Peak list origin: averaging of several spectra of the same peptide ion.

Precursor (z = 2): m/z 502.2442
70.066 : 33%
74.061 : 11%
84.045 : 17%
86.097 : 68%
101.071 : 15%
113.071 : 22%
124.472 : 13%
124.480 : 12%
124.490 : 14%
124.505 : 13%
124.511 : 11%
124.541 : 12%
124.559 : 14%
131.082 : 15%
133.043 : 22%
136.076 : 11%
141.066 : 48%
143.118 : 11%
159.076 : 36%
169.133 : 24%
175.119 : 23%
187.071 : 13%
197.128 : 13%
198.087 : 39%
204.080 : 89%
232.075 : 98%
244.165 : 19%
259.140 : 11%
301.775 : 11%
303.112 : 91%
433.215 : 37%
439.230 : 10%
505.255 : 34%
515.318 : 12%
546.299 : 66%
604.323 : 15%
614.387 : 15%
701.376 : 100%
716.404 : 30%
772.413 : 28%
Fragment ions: 175.119: y(1) +R | 505.255: y(5) | 604.323: y(6) +V | 701.376: y(7) +P | 772.413: y(8) +A | 232.075: b(2) +C[+57.0215]A | 303.112: b(3) +A | 133.043: a(1) | 204.080: a(2) | 169.133: internal PV-CO | 197.128: internal PV | 70.066: Imm-P
Matches:
- C[+57.0215]AAPVAAGMR | 99%
Mods: carbamidomethylation on C1 | Calculated mass: 1002.4739 Da | Intensity explained: 48% | Protein match: UPF0718 protein YraQ (yraQ, P45468) | Location: 128-137 | Species: Escherichia coli

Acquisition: The sample was obtained from Escherichia coli. Fragment ions were generated by HCD.